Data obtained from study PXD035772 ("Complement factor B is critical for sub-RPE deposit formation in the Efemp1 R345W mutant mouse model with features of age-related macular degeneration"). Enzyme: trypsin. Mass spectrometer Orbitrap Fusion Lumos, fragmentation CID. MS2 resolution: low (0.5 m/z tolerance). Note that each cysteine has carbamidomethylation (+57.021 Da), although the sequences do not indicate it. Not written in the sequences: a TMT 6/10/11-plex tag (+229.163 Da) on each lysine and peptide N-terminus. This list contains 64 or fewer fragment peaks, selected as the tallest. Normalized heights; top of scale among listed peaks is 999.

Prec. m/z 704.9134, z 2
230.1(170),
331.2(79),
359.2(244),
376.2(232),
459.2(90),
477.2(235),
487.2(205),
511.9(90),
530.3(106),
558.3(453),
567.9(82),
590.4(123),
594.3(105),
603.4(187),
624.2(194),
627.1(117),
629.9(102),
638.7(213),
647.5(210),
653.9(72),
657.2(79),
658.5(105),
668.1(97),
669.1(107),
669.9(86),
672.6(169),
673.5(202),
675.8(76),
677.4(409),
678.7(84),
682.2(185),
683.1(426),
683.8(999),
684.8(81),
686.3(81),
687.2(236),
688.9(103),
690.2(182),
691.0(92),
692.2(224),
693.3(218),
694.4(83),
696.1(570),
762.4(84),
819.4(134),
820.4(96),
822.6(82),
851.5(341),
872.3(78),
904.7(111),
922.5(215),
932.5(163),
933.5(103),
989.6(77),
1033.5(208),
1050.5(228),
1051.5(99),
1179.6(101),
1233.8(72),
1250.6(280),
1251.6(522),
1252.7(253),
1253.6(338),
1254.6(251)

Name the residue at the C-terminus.
Lysine [K].

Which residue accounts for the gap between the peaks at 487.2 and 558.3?
The interval measures 71.1 and matches alanine (A), residue mass 71.0.

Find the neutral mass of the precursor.
That works out to 1407.812 Da: (m/z − 1.00728) × 2.

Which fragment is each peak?
376.2 [y1 +K], 477.2 [y2 +T], 590.4 [y3 +L], 851.5 [y6 +FGG], 922.5 [y7 +A], 1050.5 [y8 +Q], 359.2 [b1 +E], 487.2 [b2 +Q], 558.3 [b3 +A], 762.4 [b5 +FG], 819.4 [b6 +G], 932.5 [b7 +L], 1033.5 [b8 +T], 331.2 [a1], 459.2 [a2], 530.3 [a3], 696.1 [p-H2O(2+)], 933.5 [b7 M+1], 1051.5 [y8 M+1]

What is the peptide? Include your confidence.
EQAFGGLTK (99%)

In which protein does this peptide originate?
RNA exonuclease 4 (Rexo4, Q6PAQ4), residues 244 to 252.